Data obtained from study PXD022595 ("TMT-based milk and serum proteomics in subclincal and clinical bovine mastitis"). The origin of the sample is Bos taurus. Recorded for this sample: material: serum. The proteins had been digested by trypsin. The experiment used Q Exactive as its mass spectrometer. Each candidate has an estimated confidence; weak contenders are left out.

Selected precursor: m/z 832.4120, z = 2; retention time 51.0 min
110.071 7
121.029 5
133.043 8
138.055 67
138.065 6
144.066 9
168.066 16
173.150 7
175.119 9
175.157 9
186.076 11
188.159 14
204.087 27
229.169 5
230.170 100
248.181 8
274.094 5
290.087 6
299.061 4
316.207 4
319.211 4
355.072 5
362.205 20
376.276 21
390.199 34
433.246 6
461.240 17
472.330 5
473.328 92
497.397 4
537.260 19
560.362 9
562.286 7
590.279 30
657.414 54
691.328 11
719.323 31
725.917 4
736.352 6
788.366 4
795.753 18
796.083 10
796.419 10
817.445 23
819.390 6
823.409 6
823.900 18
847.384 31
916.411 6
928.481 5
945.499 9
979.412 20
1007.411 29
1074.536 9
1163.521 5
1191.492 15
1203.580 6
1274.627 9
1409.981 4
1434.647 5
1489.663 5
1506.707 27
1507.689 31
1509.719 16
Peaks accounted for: 376.276 [y1+ +K(+229.16)] | 473.328 [y2+ +P] | 560.362 [y3+ +S] | 657.414 [y4+ +P] | 817.445 [y5+ +C(+57.02)] | 945.499 [y6+ +Q] | 1074.536 [y7+ +E] | 1203.580 [y8+ +E] | 1274.627 [y9+ +A] | 390.199 [b1+ +(+229.16)-C(+57.02)] | 461.240 [b2+ +A] | 590.279 [b3+ +E] | 719.323 [b4+ +E] | 847.384 [b5+ +Q] | 1007.411 [b6+ +C(+57.02)] | 1191.492 [b8+ +PS] | 928.481 [y6-NH3+] | 362.205 [a1+] | 433.246 [a2+] | 562.286 [a3+] | 691.328 [a4+] | 819.390 [a5+] | 979.412 [a6+] | 823.409 [precursor-H2O++] | 823.900 [precursor-NH3++] | 133.043 [immonium C(cam)] | 230.170 [intact tag]
Peptide matches: {"(+229.16)-C(+57.02)AEEQC(+57.02)PSPK(+229.16)": "99%"}
Mods: a TMT 6/10/11-plex tag on the N-terminus, carbamidomethylation on C1, carbamidomethylation on C6 and a TMT 6/10/11-plex tag on K10; Intensity explained: 61%; Cleavages seen: 9 of 9; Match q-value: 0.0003; Taxon: Bos taurus; Measured neutral mass: 1662.809 Da